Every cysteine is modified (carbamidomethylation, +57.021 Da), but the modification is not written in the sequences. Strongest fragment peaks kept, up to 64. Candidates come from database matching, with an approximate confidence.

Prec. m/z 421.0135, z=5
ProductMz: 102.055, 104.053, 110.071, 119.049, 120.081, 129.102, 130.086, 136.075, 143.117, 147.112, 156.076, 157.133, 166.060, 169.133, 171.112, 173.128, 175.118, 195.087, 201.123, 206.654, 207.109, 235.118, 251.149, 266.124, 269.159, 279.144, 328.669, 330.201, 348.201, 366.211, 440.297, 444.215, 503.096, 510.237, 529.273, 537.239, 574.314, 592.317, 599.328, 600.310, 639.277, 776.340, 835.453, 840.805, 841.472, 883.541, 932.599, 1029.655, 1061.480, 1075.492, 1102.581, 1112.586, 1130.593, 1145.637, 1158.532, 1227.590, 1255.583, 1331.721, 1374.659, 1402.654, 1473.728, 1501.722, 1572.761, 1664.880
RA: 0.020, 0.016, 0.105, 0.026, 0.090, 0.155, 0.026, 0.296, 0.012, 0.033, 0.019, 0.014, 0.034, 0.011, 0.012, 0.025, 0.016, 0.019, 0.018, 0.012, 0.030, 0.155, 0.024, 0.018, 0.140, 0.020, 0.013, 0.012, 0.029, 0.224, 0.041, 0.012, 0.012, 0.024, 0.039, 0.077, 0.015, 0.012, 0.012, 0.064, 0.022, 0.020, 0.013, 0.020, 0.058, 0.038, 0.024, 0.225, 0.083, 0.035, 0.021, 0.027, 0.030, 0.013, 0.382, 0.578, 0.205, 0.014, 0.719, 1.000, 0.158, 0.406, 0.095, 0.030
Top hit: SRHEEHERPPFVAYPHL (99%)
Mass error: +1.0 ppm | Intensity explained: 80% | Bond coverage: 11 of 16 | Taxon: Mus musculus | Order not shown by the fragments: S1-E4, E7-R8, H16-L17
Fragment matches: 102.055 is Imm-E, 110.071 is Imm-H, 120.081 is Imm-F, 136.075 is Imm-Y, 143.117 is internal-VA-28, 171.112 is internal-VA, 235.118 is internal-PH, 251.149 is y2-18, 269.159 is y2, 348.201 is y3-18, 366.211 is y3, 510.237 is b4, 529.273 is y4, 600.310 is y5, 639.277 is b5, 776.340 is b6, 1061.480 is b8, 1158.532 is b9, 1227.590 is a10, 1255.583 is b10, 1374.659 is a11, 1402.654 is b11, 1473.728 is a12, 1501.722 is b12, 1572.761 is b13

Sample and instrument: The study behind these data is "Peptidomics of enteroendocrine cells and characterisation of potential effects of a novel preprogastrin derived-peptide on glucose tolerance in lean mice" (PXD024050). The sample analysed here came from Mus musculus. Proteolytic digestion was not part of the sample preparation. Recorded on Q Exactive.